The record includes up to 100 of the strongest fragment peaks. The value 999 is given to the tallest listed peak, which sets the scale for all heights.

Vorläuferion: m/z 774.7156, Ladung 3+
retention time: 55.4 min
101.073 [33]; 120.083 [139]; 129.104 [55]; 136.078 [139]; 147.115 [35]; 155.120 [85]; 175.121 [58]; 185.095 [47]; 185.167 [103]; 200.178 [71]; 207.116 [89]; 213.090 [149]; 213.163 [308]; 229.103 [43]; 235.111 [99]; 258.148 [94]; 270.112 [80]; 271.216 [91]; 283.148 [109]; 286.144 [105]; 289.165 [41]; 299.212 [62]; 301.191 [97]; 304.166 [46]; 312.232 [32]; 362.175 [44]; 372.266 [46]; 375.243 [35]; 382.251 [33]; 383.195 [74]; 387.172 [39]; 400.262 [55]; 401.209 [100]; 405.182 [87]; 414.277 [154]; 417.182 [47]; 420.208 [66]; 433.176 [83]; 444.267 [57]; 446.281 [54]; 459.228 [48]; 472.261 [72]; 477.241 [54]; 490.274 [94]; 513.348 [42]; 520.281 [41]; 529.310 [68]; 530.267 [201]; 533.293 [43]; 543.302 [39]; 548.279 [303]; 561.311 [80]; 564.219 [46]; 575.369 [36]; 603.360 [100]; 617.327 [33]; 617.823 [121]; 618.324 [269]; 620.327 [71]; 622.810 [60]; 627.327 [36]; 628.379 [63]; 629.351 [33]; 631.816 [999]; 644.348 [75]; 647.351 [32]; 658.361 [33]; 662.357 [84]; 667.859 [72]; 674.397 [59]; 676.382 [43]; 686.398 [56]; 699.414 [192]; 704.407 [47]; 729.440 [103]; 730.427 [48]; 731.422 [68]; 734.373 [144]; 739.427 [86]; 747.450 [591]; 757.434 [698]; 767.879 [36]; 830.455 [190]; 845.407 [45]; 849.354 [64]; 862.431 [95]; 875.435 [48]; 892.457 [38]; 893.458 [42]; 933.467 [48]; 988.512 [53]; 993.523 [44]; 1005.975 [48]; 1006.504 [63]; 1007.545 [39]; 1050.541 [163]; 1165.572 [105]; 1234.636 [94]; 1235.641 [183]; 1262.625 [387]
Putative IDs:
* AYIFGHWLTANDAQNSLMNR - probable, 90%
Formula: C103H152N30O30S
Theoretical neutral mass: 2321.1011 Da
Share of listed intensity explained: 12%
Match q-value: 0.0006
Peaks accounted for:
734.37,y6
120.08,imm. F
136.08,imm. Y
235.11,b2
862.43,y7
207.12,a2
620.33,y5
420.21,y3
175.12,y1
988.51,b8
933.47,y8
875.44,b7
845.41,y7-NH3
533.29,y4
289.17,y2
101.07,imm. Q

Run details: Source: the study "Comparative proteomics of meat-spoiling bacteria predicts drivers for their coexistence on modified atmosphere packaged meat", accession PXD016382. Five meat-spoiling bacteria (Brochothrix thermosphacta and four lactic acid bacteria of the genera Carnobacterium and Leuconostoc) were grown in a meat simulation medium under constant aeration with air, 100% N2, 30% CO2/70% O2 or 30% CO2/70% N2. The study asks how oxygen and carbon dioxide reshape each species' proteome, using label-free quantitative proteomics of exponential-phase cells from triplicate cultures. Conditions of this sample: material: bacterial cells; medium: meat simulation medium; time: exponential growth phase. The peptides result from digestion with trypsin. Instrument used: Q Exactive HF-X. Fragmentation used: HCD.